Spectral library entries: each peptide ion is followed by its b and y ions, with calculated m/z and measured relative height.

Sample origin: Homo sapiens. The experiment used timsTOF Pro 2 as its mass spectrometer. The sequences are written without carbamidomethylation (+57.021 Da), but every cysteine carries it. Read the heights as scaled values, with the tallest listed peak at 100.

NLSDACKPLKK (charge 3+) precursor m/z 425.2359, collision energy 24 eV
422.757 100 y7²⁺
485.345 62 y4
523.787 71 y9²⁺
564.298 73 b10²⁺
613.440 54 y5
773.470 39 y6

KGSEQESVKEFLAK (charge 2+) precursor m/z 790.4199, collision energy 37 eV
530.257 98 b5
607.345 71 y5
659.299 97 b6
735.440 33 y6
746.332 82 b7
845.400 100 b8
1102.537 79 b10
1178.642 85 y10
1362.690 67 b12

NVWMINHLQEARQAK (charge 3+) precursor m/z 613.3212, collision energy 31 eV
400.198 52 b3
502.310 68 y4
531.238 49 b4
540.799 100 y9²⁺
597.821 16 y10²⁺
654.363 81 y11²⁺
702.389 57 y6
719.883 75 y12²⁺
812.922 80 y13²⁺
830.448 56 y7

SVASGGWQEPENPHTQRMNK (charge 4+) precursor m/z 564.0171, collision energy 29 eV
402.198 54 b5
506.261 57 y8²⁺
563.283 53 y9²⁺
627.804 75 y10²⁺
676.330 100 y11²⁺
740.852 50 y12²⁺
773.358 50 b8
777.404 28 y6
804.881 41 y13²⁺
897.921 29 y14²⁺
998.458 60 y17²⁺
1351.654 31 y11

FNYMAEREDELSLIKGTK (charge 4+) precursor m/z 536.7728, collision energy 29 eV
262.119 98 b2
433.277 37 y4
546.361 70 y5
659.445 82 y6
746.477 71 y7
759.412 90 y13²⁺
794.931 100 y14²⁺
856.403 29 b14²⁺
941.983 89 y16²⁺

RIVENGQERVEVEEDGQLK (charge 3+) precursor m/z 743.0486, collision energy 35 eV
612.346 60 b5
655.844 53 b11²⁺
797.426 55 b7
891.935 100 b15²⁺
917.457 58 y8
984.474 54 b17²⁺
1041.016 63 b18²⁺

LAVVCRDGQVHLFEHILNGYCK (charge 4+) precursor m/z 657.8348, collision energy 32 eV
284.197 45 b3
307.143 36 y2
500.256 54 b9²⁺
502.753 49 y8²⁺
527.228 33 y4
618.319 44 b11²⁺
640.808 5 y10²⁺
641.271 49 y5
674.861 33 b12²⁺
697.350 56 y11²⁺
748.396 27 b13²⁺
754.355 81 y6
765.880 44 y12²⁺
812.917 34 b14²⁺
814.424 44 b7
815.414 100 y13²⁺
867.439 16 y7
881.446 88 b15²⁺
907.954 37 y15²⁺
937.988 69 b16²⁺
999.504 12 b9
1004.498 39 y8
1080.063 30 b19²⁺
1098.572 17 b10
1133.541 22 y9
1280.609 38 y10
1393.693 26 y11

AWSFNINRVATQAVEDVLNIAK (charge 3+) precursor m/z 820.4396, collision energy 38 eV
258.124 100 b2
345.156 42 b3
445.277 33 y4
451.253 15 y8²⁺
495.251 54 b8²⁺
500.787 45 y9²⁺
536.306 57 y10²⁺
544.785 45 b9²⁺
558.361 45 y5
580.304 86 b10²⁺
600.335 66 y11²⁺
630.828 76 b11²⁺
657.429 38 y6
694.857 70 b12²⁺
719.351 62 b6
730.376 70 b13²⁺
772.456 41 y7
813.962 45 y15²⁺
833.394 42 b7
870.984 75 y16²⁺
901.499 70 y8
927.526 61 y17²⁺
951.479 54 b17²⁺
984.547 65 y18²⁺
989.495 18 b8
1000.567 61 y9
1008.021 88 b18²⁺
1058.081 65 y19²⁺
1071.604 95 y10
1088.564 59 b9
1101.598 90 y20²⁺
1159.601 36 b10
1199.663 29 y11
1260.648 44 b11
1300.711 53 y12
1459.744 32 b13

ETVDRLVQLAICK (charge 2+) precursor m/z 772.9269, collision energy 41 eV
330.166 99 b3
445.193 61 b4
491.265 54 y4
604.349 100 y5
941.505 56 b8
1100.661 47 y9
1215.688 57 y10
1314.756 66 y11
1398.741 43 b12

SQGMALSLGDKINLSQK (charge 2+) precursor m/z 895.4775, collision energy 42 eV
275.171 60 y2
362.203 79 y3
475.197 100 b5
588.281 58 b6
589.330 47 y5
675.313 72 b7
788.397 36 b8
830.509 70 y7
945.536 64 y8
1002.558 65 y9
1115.642 69 y10
1201.625 16 b12
1202.674 84 y11
1315.758 8 y12
1386.795 32 y13
1515.784 50 b15
1574.857 7 y15

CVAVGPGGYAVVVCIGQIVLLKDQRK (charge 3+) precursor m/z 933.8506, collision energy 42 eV
260.106 61 b2
331.143 80 b3
430.212 100 b4
431.272 60 y3
450.785 98 y7²⁺
487.233 54 b5
500.319 68 y8²⁺
546.299 46 y4
584.286 59 b6
674.394 47 y5
787.478 60 y6
861.392 53 b9
885.027 53 y15²⁺
900.562 34 y7
932.429 33 b10
934.561 97 y16²⁺
970.080 51 y17²⁺
1031.498 35 b11
1051.611 42 y18²⁺
1130.566 16 b12
1157.159 58 y21²⁺
1185.670 52 y22²⁺
1235.204 28 y23²⁺
1270.723 80 y24²⁺
1669.978 8 y14

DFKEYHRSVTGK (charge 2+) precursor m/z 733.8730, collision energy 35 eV
305.182 100 y3
391.198 63 b3
491.282 64 y5
784.442 41 y7
947.506 44 y8
1076.548 35 y9

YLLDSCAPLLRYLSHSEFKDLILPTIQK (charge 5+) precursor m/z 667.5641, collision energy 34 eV
388.255 58 y3
489.303 48 y4
505.266 63 b4
586.356 100 y5
699.440 26 y6
752.328 65 b6
812.524 35 y7
833.437 62 b14²⁺
925.608 46 y8
945.483 43 b16²⁺
1040.635 16 y9
1147.586 65 b19²⁺